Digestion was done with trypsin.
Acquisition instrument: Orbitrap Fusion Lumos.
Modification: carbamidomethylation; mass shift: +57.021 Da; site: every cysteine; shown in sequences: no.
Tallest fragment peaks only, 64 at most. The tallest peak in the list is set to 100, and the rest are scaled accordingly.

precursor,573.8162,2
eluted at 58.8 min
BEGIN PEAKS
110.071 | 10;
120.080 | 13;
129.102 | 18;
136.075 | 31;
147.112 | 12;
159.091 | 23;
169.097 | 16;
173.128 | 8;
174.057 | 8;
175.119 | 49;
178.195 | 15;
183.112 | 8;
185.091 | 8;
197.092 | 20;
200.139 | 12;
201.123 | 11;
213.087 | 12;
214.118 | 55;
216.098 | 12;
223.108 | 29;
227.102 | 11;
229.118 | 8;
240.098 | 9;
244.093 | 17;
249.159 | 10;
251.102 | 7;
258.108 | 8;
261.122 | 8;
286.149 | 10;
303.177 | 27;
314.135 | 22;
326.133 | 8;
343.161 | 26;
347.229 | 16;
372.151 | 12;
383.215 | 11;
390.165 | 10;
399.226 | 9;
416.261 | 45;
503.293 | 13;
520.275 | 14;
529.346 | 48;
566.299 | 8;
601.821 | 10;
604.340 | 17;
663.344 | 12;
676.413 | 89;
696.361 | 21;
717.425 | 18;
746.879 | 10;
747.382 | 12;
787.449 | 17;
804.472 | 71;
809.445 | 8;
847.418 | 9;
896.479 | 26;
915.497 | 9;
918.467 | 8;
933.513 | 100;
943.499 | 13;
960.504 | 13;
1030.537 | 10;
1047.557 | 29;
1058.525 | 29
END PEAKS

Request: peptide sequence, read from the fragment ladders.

Precursor m/z = 573.8162, charge = 2+, neutral mass = 1145.618 Da.

y series, reading in from the C-terminus, initial value water plus a proton (19.018):
y1 175.119: +156.101 = R
y2 303.177: +128.058 = Q
y3 416.261: +113.084 = L/I
y4 529.346: +113.085 = L/I
y5 676.413: +147.067 = F
y6 804.472: +128.059 = Q
y7 933.513: +129.041 = E
y8 1047.557: +114.044 = N
Delta (MH+ - last y): 99.07 = V

The b ladder begins at 1.007 (a proton) and is read from the N-terminus:
b2 214.118: +213.111 = tentatively G + R, or N + V, order unknown
b3 343.161: +129.043 = E

Answer: the peptide is VNEQFLLQR, with calculated mass 1145.619 Da. The mass differences alone cannot distinguish L from I.

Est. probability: 0.99
Matched peaks: 120.080 [imm F]; 175.119 [y1]; 197.092 [b2-NH3]; 214.118 [b2]; 216.098 [int. NE-CO]; 240.098 [int. EQ-H2O]; 244.093 [int. NE]; 258.108 [int. EQ]; 286.149 [y2-NH3]; 303.177 [y2]; 326.133 [b3-NH3]; 343.161 [b3]; 372.151 [int. NEQ]; 416.261 [y3]; 529.346 [y4]; 676.413 [y5]; 787.449 [y6-NH3]; 804.472 [y6]; 915.497 [y7-H2O]; 933.513 [y7]; 1030.537 [y8-NH3]; 1047.557 [y8]